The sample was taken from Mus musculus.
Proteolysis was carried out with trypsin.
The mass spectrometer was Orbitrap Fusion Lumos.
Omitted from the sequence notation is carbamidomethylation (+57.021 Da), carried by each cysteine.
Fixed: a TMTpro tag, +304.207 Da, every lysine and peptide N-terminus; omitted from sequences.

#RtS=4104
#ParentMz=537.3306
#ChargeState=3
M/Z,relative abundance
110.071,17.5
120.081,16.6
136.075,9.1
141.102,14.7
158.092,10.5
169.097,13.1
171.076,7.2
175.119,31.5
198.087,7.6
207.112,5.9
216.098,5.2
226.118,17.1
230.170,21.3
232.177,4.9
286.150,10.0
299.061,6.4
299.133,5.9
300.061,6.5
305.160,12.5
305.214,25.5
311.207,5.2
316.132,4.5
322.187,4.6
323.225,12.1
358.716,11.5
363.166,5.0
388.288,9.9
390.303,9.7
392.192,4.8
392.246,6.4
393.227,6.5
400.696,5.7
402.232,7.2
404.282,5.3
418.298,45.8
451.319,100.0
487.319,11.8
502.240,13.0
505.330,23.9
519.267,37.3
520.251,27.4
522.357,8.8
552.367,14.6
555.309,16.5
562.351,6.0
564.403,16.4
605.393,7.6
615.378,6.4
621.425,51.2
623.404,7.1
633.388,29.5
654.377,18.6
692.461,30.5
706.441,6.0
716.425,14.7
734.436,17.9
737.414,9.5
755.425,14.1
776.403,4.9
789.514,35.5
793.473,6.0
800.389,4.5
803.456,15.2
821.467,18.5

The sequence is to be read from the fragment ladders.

The precursor at m/z 537.3306 with charge 3+ has a neutral mass of 1608.970 Da.

The y ions, taken from the C-terminus, build up from water plus a proton (19.018):
y1 451.319: +432.301 = K(+304.21)
y2 564.403: +113.084 = L/I
y3 621.425: +57.022 = G
y4 692.461: +71.036 = A
y5 789.514: +97.053 = P
Whole peptide (MH+) minus the last y ion: 820.46 = unidentified residues

Take a proton (1.007) as the start and read the b series from the N-terminus:
b1 418.298: +417.291 = L/I with the terminal +304.21
b2 505.330: +87.032 = S
b3 633.388: +128.058 = Q
b4 734.436: +101.048 = T
b5 821.467: +87.031 = S

LSQTSPAGLK matches; calculated mass 1608.970 Da. Telling L from I takes more than these masses.

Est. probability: 99%
Peak identities:
y1: 451.319
y2: 564.403
y3: 621.425
y4: 692.461
y5: 789.514
b1: 418.298
b2: 505.330
b3: 633.388
b4: 734.436
b5: 821.467
b2-18: 487.319
b3-18: 615.378
b4-18: 716.425
b5-18: 803.456
a1: 390.303
a3: 605.393
a4: 706.441
a5: 793.473
int PA-28: 141.102
int PA: 169.097
int SQ-18: 198.087
int SQ: 216.098
int PAG: 226.118
tag ion: 305.214